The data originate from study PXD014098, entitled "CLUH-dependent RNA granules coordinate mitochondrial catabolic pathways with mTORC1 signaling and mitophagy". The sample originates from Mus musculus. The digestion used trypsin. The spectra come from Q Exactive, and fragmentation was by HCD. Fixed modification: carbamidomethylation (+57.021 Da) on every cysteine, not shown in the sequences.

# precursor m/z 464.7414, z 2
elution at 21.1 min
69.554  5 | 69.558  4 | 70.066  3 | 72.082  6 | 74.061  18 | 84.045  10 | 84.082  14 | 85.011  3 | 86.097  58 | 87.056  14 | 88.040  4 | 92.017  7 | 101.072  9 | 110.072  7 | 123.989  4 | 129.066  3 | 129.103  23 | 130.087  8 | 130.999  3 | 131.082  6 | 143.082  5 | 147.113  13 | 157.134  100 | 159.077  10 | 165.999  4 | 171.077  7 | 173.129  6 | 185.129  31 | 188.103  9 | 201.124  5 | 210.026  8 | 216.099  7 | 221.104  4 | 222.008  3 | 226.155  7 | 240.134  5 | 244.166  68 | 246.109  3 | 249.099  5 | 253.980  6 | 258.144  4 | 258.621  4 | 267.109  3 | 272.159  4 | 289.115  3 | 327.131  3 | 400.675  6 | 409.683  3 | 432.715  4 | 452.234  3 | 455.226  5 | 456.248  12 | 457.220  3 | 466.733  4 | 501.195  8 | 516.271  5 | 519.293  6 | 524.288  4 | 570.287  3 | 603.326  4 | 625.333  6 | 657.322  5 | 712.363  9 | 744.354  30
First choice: ALSSNPDPK
Confidence: 0.99
Lower-ranked matches: none found
Modified residues: none
Molecular formula: C39H65N11O15
Calculated monoisotopic mass: 927.4662 Da
Bond coverage: 6 of 8
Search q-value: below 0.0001
From protein: 3-oxoacyl-[acyl-carrier-protein] synthase, mitochondrial (Oxsm, Q9D404)
Precursor neutral mass: 927.468 Da
Order not shown by the fragments: A1-L2, S4-N5
What each peak is: [(70.066, "P immonium"), (84.082, "K-NH3 immonium"), (86.097, "L/I immonium"), (87.056, "N immonium"), (88.040, "D immonium"), (129.103, "y1-H2O+"), (130.087, "y1-NH3+"), (147.113, "y1+"), (157.134, "a2+"), (173.129, "internal LS-CO"), (185.129, "b2+"), (201.124, "internal LS"), (226.155, "y2-H2O+"), (244.166, "y2+"), (272.159, "b3+"), (289.115, "internal SSN"), (327.131, "internal NPD"), (455.226, "b5-H2O+"), (456.248, "y4+"), (570.287, "b6+"), (657.322, "y6+"), (744.354, "y7+")]